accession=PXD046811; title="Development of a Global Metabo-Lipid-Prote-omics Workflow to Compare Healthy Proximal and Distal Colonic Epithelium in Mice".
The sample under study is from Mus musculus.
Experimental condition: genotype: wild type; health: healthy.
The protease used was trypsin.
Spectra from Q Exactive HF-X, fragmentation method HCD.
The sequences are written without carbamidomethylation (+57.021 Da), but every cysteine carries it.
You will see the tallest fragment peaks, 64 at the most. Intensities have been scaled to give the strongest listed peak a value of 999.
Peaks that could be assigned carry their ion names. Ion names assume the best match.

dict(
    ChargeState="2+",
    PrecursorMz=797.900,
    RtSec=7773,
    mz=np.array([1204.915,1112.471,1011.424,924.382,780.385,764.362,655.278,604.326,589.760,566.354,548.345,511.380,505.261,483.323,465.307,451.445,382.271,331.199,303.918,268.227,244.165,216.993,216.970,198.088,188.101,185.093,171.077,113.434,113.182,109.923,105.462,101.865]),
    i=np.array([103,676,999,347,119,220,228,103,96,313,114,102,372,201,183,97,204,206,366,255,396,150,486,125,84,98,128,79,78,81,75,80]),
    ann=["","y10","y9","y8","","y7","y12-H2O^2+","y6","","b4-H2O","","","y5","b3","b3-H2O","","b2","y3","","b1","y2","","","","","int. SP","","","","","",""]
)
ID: [Myristoyl]-GNTTSCCVSSSPK, 0.90
Modifications: myristoylation on the N-terminus
Elemental formula: C66H115N17O24S2
Protein match: Cyclin-Y (Ccny, Q8BGU5)
Organism: Mus musculus
Stretches of unproven order: P12-K13